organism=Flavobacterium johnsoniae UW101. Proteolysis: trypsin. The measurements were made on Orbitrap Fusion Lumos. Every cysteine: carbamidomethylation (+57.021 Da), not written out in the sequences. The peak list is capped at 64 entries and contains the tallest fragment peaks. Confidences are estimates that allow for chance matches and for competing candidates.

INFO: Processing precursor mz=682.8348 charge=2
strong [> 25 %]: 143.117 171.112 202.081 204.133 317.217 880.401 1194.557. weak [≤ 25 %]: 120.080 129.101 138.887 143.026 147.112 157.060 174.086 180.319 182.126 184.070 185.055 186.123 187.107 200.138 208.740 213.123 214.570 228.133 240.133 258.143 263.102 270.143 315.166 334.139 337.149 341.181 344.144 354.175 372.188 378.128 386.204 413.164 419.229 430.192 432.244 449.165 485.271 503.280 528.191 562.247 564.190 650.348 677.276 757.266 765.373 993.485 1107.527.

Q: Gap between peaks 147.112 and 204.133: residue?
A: The residue mass of glycine (G) is 57.021, which matches the gap of 57.021.

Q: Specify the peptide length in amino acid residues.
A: The peptide is 13 residues long.

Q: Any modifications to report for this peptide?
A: Nope.

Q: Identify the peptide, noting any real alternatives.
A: {"AVSNLDDFADIGK": 0.99}

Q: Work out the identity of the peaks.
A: 147.112 is y1; 204.133 is y2; 317.217 is y3; 432.244 is y4; 503.280 is y5; 650.348 is y6; 765.373 is y7; 880.401 is y8; 993.485 is y9; 1107.527 is y10; 1194.557 is y11; 171.112 is b2; 258.143 is b3; 372.188 is b4; 485.271 is b5; 129.101 is y1-H2O; 186.123 is y2-H2O; 187.107 is y2-NH3; 240.133 is b3-H2O; 354.175 is b4-H2O; 143.117 is a2; 174.086 is internal SN-CO; 184.070 is internal SN-H2O; 200.138 is internal NL-CO; 202.081 is internal SN; 228.133 is internal NL; 263.102 is internal DF; 315.166 is internal SNL; 334.139 is internal DFA; 344.144 is internal LDD; 378.128 is internal DDF; 430.192 is internal SNLD; 449.165 is internal DDFA; 120.080 is imm(F)

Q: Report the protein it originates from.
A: Sodium/hydrogen exchanger (Fjoh_3830, A5FD70), residues 687 to 699.